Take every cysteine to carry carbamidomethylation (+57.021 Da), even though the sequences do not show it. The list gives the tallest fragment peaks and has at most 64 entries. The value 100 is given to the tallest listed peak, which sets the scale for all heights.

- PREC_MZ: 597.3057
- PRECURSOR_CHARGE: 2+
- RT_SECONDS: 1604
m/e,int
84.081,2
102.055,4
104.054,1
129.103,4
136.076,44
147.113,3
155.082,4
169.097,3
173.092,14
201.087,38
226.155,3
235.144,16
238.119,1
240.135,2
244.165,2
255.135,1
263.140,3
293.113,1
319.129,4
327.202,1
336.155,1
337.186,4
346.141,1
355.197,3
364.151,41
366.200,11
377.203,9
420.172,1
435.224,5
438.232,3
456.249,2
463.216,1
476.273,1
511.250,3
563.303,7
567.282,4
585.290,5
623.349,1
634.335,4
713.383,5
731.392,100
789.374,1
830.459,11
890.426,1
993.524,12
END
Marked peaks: 84.081 [K-NH3 immonium], 102.055 [E immonium], 129.103 [y_1-H2O], 136.076 [Y immonium], 147.113 [y_1], 169.097 [int. PA], 173.092 [a_2], 201.087 [b_2], 235.144 [int. YV-CO], 263.140 [int. YV], 293.113 [int. EY], 336.155 [a_3], 346.141 [b_3-H2O], 355.197 [int. VPAS], 364.151 [b_3], 366.200 [y_7²⁺], 377.203 [y_3], 435.224 [a_4], 463.216 [b_4], 476.273 [y_4], 563.303 [y_5], 585.290 [int. PASVTE], 634.335 [y_6], 713.383 [y_7-H2O], 731.392 [y_7], 830.459 [y_8], 993.524 [y_9]
Likeliest peptide: AEYVPASVTEK
Confidence: 0.99
PTMs: none; Precursor error: -0.6 ppm; Explained intensity: 90%; Cleavages seen: 8 of 10; From protein: Uncharacterized protein (SMACR_02627, A0A8S9A701); Organism: Sordaria macrospora; Observed mass: 1192.597 Da; Residues whose order the peaks leave open: A1-E2, T9-E10

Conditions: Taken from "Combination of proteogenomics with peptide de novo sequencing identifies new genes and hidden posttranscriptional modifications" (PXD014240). The sample analysed here came from Sordaria macrospora. Conditions of this sample: strain: R19027 (wild type); genotype: wild type; genome: PRJNA391581; material: mycelium; time: 7 days; medium: BMM liquid medium; method: trypsin digestion, pH 8. Proteins were subjected to digestion with trypsin.